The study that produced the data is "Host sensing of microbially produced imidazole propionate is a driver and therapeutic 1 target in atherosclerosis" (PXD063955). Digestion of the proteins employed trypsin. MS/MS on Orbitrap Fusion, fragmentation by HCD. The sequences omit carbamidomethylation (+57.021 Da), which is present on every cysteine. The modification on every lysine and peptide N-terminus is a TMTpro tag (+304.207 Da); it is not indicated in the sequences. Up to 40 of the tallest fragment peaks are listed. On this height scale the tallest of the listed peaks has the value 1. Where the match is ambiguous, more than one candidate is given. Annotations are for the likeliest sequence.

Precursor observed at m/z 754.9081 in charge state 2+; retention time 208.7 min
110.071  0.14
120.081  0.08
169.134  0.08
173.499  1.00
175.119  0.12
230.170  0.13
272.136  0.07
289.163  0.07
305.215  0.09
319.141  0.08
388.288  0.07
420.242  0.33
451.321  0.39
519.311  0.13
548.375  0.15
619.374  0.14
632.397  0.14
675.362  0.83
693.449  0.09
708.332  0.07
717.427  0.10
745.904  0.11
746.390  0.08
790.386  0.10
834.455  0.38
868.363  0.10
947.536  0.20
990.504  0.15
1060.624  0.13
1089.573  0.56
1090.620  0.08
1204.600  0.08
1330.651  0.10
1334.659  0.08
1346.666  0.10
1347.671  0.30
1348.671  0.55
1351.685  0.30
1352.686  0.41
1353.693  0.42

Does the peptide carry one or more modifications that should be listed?
No.

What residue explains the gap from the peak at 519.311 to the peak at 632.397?
They sit 113.086 apart, and that matches leucine or isoleucine (L/I) (residue mass 113.084).

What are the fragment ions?
y1 175.12; y2 289.16; y5 675.36; y6 790.39; y8 990.50; y9 1089.57; b1 420.24; b2 519.31; b3 632.40; b5 834.46; b6 947.54; b7 1060.62; y2-NH3 272.14; precursor-H2O^2 745.90; precursor-NH3^2 746.39; intact tag 305.22

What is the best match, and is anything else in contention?
#1 DVISDLLCNR: 99%

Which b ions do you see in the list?
b1, b2, b3, b5, b6 and b7.

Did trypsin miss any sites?
It has none.

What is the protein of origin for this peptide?
DNA polymerase delta catalytic subunit (Pold1, P52431), residues 864 to 873.